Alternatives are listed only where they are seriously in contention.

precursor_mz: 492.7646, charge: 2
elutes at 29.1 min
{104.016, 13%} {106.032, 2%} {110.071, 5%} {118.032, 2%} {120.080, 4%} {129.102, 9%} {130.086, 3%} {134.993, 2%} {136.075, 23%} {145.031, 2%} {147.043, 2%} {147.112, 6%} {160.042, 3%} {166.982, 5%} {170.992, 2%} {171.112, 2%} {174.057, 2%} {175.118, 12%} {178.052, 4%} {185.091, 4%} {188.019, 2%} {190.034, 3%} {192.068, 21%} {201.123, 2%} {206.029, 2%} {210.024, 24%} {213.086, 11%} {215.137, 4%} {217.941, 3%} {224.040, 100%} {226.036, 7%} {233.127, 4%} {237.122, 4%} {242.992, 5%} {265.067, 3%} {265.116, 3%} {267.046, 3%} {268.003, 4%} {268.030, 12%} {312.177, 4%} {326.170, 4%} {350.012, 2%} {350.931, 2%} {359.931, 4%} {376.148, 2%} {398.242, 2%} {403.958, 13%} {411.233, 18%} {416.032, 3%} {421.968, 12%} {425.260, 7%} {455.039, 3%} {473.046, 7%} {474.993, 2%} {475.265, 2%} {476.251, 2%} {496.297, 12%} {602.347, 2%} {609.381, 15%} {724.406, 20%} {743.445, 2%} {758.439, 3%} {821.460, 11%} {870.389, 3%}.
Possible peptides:
- YPDLALHR: 99%
Mods: none | Formula: C45H69N13O12 | Calculated monoisotopic mass: 983.5189 Da | Explained intensity: 28% | Backbone bonds with an ion: 7 of 7 | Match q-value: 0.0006 | Measured neutral mass: 983.515 Da | Residues whose order the peaks leave open: none
Marked peaks:
- 175.118: y1 +R
- 312.177: y2 +H
- 425.260: y3 +L
- 496.297: y4 +A
- 609.381: y5 +L
- 724.406: y6 +D
- 821.460: y7 +P
- 411.233: y7++
- 376.148: b3 +YPD
- 233.127: a2
- 326.170: int(PDL)
- 110.071: imm(H)
- 136.075: imm(Y)

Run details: The peptides result from digestion with trypsin. Recorded on Q Exactive HF.